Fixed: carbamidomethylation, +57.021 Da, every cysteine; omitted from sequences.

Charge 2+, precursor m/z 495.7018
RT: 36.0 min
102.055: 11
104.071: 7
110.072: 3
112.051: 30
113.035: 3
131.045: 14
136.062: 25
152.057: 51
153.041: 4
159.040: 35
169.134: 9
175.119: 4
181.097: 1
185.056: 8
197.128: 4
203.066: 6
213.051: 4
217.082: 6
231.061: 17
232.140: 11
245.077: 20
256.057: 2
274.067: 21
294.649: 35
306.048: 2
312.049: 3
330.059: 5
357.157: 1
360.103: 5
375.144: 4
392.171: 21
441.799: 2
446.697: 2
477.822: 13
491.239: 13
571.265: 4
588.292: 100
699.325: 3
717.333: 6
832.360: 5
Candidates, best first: {"(carb)-DDEPVCGR": 0.99}
PTMs: carbamylation on the N-terminus | Monoisotopic mass: 989.3873 Da | Precursor mass error: +1.8 ppm | Cleavages seen: 7 of 7 | Order taken from the database: none
Peak labels:
102.055: 11 "Imm-E"
104.071: 7 "?"
110.072: 3 "?"
112.051: 30 "?"
113.035: 3 "?"
131.045: 14 "a1+"
136.062: 25 "?"
152.057: 51 "?"
153.041: 4 "?"
159.040: 35 "b1+"
169.134: 9 "int(PV-CO)"
175.119: 4 "y1+"
181.097: 1 "?"
185.056: 8 "?"
197.128: 4 "int(PV)"
203.066: 6 "?"
213.051: 4 "?"
217.082: 6 "int(DE-CO)"
231.061: 17 "?"
232.140: 11 "y2+"
245.077: 20 "int(DE)"
256.057: 2 "b2-H2O+"
274.067: 21 "b2+"
294.649: 35 "y5++"
306.048: 2 "?"
312.049: 3 "?"
330.059: 5 "?"
357.157: 1 "int(PVC)"
360.103: 5 "?"
375.144: 4 "y3-NH3+"
392.171: 21 "y3+"
441.799: 2 "?"
446.697: 2 "?"
477.822: 13 "?"
491.239: 13 "y4+"
571.265: 4 "y5-NH3+"
588.292: 100 "y5+"
699.325: 3 "y6-H2O+"
717.333: 6 "y6+"
832.360: 5 "y7+"

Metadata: Sample: Homo sapiens. Tissue lysis, tryptic digestion, phosphopeptide enrichment, LC-MS/MS on a Q Exactive. The sample: method: Q Exactive. The proteins had been digested by trypsin. Fragmentation used: HCD.